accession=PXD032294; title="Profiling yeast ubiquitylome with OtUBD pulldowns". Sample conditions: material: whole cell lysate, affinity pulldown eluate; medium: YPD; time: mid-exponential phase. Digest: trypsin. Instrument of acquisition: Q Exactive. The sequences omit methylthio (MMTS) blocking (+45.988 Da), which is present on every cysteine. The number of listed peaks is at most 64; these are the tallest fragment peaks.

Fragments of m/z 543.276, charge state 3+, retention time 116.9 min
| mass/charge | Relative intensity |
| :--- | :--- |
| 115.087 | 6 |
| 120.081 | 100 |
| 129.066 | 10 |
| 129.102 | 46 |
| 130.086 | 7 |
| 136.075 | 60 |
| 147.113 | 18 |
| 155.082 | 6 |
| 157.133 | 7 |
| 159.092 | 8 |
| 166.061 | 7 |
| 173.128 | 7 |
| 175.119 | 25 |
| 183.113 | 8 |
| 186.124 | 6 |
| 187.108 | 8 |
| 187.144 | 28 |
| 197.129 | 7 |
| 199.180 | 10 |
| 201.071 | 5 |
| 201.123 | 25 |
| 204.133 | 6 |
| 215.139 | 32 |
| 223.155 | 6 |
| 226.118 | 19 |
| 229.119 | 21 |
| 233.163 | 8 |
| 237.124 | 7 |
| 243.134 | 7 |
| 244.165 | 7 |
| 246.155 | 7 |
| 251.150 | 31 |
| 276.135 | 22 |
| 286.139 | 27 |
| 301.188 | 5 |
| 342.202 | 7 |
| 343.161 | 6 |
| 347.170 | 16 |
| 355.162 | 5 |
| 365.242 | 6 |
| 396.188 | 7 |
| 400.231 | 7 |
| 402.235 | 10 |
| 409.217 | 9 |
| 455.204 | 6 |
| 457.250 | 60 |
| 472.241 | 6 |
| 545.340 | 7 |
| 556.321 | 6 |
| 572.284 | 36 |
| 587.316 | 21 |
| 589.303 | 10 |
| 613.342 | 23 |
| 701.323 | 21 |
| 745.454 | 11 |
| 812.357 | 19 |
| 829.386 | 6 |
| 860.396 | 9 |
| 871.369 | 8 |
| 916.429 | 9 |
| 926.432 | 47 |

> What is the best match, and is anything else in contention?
{"EIFQAIPQEYYAR": 0.99}

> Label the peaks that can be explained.
120.081 is imm(F), 136.075 is imm(Y), 175.119 is y1, 215.139 is a2, 243.134 is b2, 246.155 is y2, 347.170 is int. FQA, 355.162 is int. PQE, 409.217 is y3, 455.204 is y7-17^2, 572.284 is y4, 589.303 is b5, 701.323 is y5, 812.357 is y6-17, 829.386 is y6, 926.432 is y7

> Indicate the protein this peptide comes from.
Uncharacterized protein YLR407W (YLR407W, Q06070), residues 173 to 185.

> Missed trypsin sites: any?
None present.

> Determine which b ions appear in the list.
b2 and b5.